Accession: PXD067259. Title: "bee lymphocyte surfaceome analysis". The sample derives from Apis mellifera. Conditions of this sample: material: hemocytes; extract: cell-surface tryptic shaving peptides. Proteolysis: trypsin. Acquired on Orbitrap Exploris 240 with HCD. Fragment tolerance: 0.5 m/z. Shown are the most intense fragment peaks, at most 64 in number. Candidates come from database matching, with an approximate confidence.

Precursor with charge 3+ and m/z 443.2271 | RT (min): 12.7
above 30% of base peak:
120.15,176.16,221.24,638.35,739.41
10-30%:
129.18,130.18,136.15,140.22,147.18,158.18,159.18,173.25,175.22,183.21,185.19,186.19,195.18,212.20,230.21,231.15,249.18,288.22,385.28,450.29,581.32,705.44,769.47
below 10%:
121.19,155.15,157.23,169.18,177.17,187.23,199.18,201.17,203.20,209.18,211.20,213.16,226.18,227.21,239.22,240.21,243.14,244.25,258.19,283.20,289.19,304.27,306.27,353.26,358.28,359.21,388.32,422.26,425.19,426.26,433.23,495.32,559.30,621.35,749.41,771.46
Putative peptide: ETGATVPLHM(+15.99)QK
Confidence: 0.98
PTMs: oxidation on M10; Theoretical neutral mass: 1326.6602 Da; Mass error: -0.5 ppm; Cleavages seen: 4 of 11; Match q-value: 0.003; Organism: Apis mellifera; Measured neutral mass: 1326.659 Da; Order not shown by the fragments: E1-T2, A4-H9, M10-Q11
Fragment annotation: 129.18 [y1-H2O], 147.18 [y1], 203.20 [a2], 231.15 [b2], 258.19 [y2-NH3], 288.22 [b3], 385.28 [y6++ or b8++], 422.26 [y3], 559.30 [y4 or b6], 638.35 [b7-H2O], 769.47 [y6 or b8]